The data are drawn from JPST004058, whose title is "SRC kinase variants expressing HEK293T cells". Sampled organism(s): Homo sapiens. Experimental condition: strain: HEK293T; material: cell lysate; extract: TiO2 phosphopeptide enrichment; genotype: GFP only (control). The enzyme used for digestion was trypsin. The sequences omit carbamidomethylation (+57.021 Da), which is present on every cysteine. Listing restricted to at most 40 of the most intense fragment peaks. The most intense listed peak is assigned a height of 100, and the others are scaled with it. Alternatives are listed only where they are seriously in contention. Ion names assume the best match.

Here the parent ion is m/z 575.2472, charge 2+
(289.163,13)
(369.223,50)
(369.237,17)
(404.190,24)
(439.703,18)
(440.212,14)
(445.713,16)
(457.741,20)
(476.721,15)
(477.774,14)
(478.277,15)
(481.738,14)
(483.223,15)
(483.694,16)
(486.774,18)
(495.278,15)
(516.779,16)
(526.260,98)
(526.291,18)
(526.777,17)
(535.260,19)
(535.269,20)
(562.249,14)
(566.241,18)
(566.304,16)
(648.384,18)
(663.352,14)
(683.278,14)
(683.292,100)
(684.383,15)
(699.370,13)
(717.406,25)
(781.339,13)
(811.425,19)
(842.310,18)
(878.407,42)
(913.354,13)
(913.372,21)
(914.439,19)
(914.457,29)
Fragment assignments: 683.292 is b6-H3PO4 | 526.260 is precursor-H3PO4(2+) | 369.223 is y3 | 914.457 is y8-H3PO4 | 566.241 is precursor-H2O(2+) | 648.384 is y6-H3PO4 | 913.354 is y7
Best hit: HVS[Phospho]PVT[Phospho]PPR (prob. 99%)
PTMs: phosphorylation on S3 and phosphorylation on T6 | Calculated mass: 1148.4781 Da | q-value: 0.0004 | Observed mass: 1148.480 Da | Order taken from the database: H1-V2, S3-T6, P7-R9